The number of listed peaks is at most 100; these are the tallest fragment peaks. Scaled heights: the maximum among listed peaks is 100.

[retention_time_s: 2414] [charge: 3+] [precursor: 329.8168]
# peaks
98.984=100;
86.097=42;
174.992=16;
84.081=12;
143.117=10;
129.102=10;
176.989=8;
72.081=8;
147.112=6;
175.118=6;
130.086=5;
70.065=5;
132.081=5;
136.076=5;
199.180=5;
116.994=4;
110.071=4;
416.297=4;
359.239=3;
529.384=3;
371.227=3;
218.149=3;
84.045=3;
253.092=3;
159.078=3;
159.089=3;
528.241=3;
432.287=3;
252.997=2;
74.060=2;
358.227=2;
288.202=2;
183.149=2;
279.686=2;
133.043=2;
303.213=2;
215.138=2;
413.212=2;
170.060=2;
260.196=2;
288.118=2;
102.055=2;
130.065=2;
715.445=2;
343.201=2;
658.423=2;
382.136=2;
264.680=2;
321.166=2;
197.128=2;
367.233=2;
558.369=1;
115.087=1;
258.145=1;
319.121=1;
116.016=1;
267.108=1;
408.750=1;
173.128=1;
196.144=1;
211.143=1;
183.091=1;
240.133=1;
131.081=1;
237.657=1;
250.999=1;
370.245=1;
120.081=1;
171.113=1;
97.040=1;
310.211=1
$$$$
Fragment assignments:
m/z 74.060: y1++
m/z 84.045: E-H2O immonium
m/z 84.081: K-NH3 immonium
m/z 86.097: L/I immonium
m/z 102.055: E immonium
m/z 110.071: H immonium
m/z 129.102: y1-H2O
m/z 130.086: y1-NH3
m/z 133.043: a1
m/z 147.112: y1
m/z 159.089: W immonium
m/z 258.145: y2-H2O
m/z 319.121: a2
m/z 321.166: y5++
m/z 382.136: internal DHE
m/z 413.212: y3
m/z 528.241: y4
Top candidate: C(cam)WLDHEK, confident, 98%
PTMs: carbamidomethylation on C1; Calculated mass: 986.4280 Da; Intensity explained: 29%; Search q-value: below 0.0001; Protein: FARP2 (MEDL_32697, A0A8S3SGU1); Species: Mytilus edulis; Residues whose order the peaks leave open: C1-W2, H5-E6

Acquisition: Species: Mytilus edulis. Digestive gland mitochondria; Pro-Q Diamond phosphoprotein enrichment; short SDS-PAGE, in-gel reduction, alkylation, trypsin digestion, StageTip cleanup; nano-LC reversed phase ESI-MS/MS on Q Exactive Plus, label-free. Conditions of this sample: material: digestive gland mitochondria; extract: phosphoprotein enrichment; treatment: normoxic control. Peptides were generated by digestion with trypsin.